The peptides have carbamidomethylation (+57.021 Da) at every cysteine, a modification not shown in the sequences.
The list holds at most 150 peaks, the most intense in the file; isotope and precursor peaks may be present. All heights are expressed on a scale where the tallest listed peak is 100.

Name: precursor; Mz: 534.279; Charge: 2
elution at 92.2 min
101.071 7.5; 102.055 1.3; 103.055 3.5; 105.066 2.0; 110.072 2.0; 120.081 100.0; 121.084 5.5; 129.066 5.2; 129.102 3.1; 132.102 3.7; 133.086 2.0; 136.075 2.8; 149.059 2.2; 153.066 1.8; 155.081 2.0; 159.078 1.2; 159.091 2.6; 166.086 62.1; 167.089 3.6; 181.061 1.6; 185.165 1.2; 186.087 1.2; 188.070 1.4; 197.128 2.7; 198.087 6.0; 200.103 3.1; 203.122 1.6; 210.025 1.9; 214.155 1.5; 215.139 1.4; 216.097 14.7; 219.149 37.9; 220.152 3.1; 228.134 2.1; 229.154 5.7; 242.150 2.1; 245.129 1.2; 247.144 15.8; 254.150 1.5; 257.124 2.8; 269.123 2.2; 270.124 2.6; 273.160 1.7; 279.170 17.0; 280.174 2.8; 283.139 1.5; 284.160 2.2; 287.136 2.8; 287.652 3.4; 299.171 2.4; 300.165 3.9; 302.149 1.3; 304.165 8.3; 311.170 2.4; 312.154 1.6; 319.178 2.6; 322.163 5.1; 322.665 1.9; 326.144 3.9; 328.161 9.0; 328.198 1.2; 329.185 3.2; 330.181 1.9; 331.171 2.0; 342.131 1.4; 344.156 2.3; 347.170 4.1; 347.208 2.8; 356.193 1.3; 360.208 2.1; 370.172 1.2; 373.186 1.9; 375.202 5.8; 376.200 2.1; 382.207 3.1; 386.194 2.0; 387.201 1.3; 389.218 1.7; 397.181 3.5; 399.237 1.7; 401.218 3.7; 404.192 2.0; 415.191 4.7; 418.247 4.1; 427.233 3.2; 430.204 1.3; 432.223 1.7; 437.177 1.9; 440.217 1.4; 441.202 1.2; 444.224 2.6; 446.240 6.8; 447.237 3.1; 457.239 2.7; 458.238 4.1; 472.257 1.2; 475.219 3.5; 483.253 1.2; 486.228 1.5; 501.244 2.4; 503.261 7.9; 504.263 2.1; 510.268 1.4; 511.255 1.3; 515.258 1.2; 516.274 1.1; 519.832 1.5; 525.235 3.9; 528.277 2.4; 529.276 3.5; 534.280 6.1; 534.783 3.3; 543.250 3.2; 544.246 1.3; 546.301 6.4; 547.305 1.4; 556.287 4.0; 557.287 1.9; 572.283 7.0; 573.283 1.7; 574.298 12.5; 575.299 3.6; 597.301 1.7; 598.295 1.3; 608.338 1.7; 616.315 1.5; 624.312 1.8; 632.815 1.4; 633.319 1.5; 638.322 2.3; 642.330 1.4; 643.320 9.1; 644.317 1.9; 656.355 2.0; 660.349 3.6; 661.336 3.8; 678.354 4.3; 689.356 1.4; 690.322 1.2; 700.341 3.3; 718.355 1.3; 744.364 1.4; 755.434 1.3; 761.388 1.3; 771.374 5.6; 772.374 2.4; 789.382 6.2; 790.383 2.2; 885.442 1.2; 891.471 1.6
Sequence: FVGAAGASQLF
Conf.: 0.99
PTMs: none | Calculated monoisotopic mass: 1066.5447 Da | Backbone bonds with an ion: 9 of 10 | Protein match: Mitochondrial pyruvate carrier 2 (MPC2, O95563) | Location: 102-112
Peak annotations: 101.071 immonium Q; 120.081 immonium F; 121.084 immonium F iso1; 129.066 int GA; 159.078 int AS; 166.086 y1; 167.089 y1 iso1; 198.087 int SQ-H2O; 200.103 int GAA; 214.155 int QL-CO; 216.097 int SQ; 219.149 a2; 220.152 a2 iso1; 228.134 int VGA; 242.150 int QL; 247.144 b2; 257.124 int GAAG; 269.123 int ASQ-H2O; 279.170 y2; 280.174 y2 iso1; 287.136 int ASQ; 299.171 int VGAA; 304.165 b3; 344.156 int GASQ; 347.208 a4; 375.202 b4; 389.218 y3-H2O; 418.247 a5; 446.240 b5; 503.261 b6; 504.263 b6 iso1; 534.280 prec²⁺; 534.783 prec²⁺ iso1; 546.301 a7; 547.305 a7 iso1; 556.287 b7-H2O; 557.287 b7-H2O iso1; 574.298 b7; 575.299 b7 iso1; 643.320 b8-H2O; 661.336 b8; 761.388 a9; 771.374 b9-H2O; 772.374 b9-H2O iso1; 789.382 b9; 790.383 b9 iso1; 885.442 b10-NH3

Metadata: Organism(s): Homo sapiens. Conditions of this sample: material: prefrontal cortex, sarkosyl-insoluble filament extract; clinical group: FTLD-TDP type C; extract: sarkosyl-insoluble, chymotrypsin digest; fraction: 1. Proteins were digested with chymotrypsin. The spectra come from Q Exactive Plus, and fragmentation was by HCD.